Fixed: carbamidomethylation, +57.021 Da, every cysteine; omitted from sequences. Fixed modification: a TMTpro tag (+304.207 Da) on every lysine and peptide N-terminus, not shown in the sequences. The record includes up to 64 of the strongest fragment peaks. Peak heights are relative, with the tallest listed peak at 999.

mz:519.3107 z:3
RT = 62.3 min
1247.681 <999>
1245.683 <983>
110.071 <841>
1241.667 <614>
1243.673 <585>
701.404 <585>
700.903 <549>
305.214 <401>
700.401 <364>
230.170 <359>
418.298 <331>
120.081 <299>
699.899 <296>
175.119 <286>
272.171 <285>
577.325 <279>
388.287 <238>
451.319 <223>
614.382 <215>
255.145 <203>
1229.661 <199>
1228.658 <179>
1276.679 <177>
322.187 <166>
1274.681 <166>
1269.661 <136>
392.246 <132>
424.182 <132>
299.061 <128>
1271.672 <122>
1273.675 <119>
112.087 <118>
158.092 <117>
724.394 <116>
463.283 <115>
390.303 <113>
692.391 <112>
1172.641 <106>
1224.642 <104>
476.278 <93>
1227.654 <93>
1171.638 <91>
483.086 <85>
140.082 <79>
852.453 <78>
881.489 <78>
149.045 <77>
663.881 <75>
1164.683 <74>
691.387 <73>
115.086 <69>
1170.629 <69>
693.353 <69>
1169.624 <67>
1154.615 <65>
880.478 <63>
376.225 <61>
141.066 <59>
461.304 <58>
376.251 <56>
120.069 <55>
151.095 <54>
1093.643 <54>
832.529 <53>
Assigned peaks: 112.087 imm R-NH3, 120.081 imm F, 158.092 y1-NH3, 175.119 y1, 255.145 y2-NH3, 272.171 y2, 305.214 cleaved tag, 392.246 b1, 463.283 b2, 577.325 b3, 724.394 b4, 832.529 y4, 852.453 b5, 1093.643 y6, 1164.683 y7
Match: SANFQKPR - 99%
Chemical formula: C57[13C]14H116N16[15N]4O18
Monoisotopic mass: 1554.9128 Da
Precursor error: -1.6 ppm
From protein: Myosin-7 (MYH7, P12883)
Location: 560-567
Observed mass: 1554.910 Da
Order not shown by the fragments: none

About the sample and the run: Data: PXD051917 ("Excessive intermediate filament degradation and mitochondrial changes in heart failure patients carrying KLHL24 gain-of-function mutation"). Derived from Homo sapiens. Enzyme: trypsin. Instrument: Orbitrap Exploris 480; fragmentation: HCD.